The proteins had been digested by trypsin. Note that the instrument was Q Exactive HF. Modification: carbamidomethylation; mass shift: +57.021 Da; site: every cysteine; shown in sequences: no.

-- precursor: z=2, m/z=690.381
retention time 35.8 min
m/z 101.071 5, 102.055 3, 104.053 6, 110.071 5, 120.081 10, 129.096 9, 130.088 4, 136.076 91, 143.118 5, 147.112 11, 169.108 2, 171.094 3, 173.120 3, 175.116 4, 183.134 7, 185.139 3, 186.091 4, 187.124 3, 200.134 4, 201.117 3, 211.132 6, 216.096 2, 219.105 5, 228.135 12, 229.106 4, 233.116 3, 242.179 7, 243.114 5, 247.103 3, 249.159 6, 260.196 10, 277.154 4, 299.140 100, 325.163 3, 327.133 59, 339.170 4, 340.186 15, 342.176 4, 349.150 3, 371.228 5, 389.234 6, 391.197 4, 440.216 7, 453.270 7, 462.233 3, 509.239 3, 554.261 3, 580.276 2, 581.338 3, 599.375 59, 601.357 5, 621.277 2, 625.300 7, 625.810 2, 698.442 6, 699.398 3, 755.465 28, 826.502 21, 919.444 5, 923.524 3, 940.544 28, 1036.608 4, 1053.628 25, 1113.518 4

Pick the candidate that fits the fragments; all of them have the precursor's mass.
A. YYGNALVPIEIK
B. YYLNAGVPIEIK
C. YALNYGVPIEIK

YYLNAGVPIEIK, listed as B. Ion matches (b and y): 7 for A, 12 for B and 8 for C.

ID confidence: very high
Peaks accounted for:
- 147.112: y1+
- 260.196: y2+
- 599.375: y5+
- 698.442: y6+
- 755.465: y7+
- 826.502: y8+
- 940.544: y9+
- 1053.628: y10+
- 327.133: b2+
- 440.216: b3+
- 554.261: b4+
- 625.300: b5+
- 130.088: y1-NH3+
- 371.228: y3-H2O+
- 923.524: y9-NH3+
- 1036.608: y10-NH3+
- 299.140: a2+
- 228.135: int(LN)
- 249.159: int(YL-CO)
- 277.154: int(YL)
- 340.186: int(PIE)
- 342.176: int(NAGV)
- 391.197: int(YLN)
- 453.270: int(PIEI)
- 462.233: int(YLNA)
- 102.055: Imm-E
- 136.076: Imm-Y